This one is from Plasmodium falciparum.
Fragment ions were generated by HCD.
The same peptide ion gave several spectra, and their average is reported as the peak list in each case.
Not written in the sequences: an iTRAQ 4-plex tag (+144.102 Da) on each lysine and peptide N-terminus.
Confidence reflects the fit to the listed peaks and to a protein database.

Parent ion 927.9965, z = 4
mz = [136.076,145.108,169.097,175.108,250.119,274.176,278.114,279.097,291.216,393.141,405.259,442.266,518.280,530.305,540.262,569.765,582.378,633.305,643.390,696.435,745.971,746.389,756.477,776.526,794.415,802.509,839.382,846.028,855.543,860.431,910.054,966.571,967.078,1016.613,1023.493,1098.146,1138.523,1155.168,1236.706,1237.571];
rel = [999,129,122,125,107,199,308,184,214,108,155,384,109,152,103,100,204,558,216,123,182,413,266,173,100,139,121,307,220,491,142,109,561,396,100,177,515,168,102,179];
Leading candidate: IMEDINYDVYNYVNQSIVIDKDKVNK, probability 99%
Modified residues: only the fixed ones
Chemical formula: C155[13C]12H266N38[15N]4O50S
Bond coverage: 20 of 25
Stretches of unproven order: I1-E3, I19-D20, K21-D22, K23-V24
Fragment annotation: 136.076 = Y immonium, 967.078 = y13²⁺, 633.305 = b4, 1138.523 = b8, 860.431 = b6, 746.389 = b5, 1016.613 = y14²⁺, 278.114 = internal-NY, 846.028 = y11²⁺, 291.216 = y1, 582.378 = y6²⁺, 279.097 = internal-YD, 745.971 = y9²⁺, 1098.146 = y15²⁺, 776.526 = y4, 1155.168 = y16²⁺, 405.259 = y2, 910.054 = y12²⁺, 802.509 = y10²⁺, 145.108 = whole tag, 696.435 = y8²⁺, 518.280 = b3, 393.141 = internal-NYD, 250.119 = internal-NY-CO, 1236.706 = y17²⁺, 1023.493 = b7